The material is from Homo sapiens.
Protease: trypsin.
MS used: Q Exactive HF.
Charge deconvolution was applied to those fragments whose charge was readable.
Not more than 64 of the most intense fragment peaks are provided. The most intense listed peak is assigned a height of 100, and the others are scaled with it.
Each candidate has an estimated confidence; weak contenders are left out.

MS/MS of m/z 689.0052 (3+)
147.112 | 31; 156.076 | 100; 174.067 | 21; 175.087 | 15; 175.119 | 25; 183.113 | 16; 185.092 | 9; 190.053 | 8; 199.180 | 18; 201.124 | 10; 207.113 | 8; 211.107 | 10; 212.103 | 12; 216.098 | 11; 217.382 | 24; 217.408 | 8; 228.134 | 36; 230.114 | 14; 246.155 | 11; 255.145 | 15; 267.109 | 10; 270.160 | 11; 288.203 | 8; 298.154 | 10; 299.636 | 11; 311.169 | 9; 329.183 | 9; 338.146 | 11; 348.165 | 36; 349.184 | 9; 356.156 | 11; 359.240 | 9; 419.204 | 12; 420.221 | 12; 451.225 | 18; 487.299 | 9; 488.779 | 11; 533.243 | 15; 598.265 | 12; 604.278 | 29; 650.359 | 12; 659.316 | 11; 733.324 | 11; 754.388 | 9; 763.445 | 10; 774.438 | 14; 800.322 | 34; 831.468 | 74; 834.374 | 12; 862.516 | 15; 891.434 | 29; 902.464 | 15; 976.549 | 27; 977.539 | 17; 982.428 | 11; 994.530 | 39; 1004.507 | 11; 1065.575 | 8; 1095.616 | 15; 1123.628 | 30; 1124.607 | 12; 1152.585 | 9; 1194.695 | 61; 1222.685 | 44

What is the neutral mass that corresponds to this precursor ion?
Using (m/z − 1.00728) × 3, the mass is 2063.994 Da.

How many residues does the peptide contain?
The peptide has 19 residues.

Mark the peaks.
175.12 → y1
288.20 → y2
359.24 → y3
487.30 → y4
831.47 → y8
994.53 → y9
1065.58 → y10
267.11 → b2
338.15 → b3
451.23 → b4
598.27 → b5
299.64 → b5^2
800.32 → b7
891.43 → y17-NH3^2
982.43 → b9-H2O
311.17 → internal SIQ-H2O
329.18 → internal SIQ

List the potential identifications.
HEALM[+15.9949]SDLSAYGSSIQALR, 99%

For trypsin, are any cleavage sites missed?
Zero missed sites.

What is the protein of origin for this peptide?
Spectrin alpha chain, non-erythrocytic 1 (SPTAN1, Q13813), residues 932 to 950.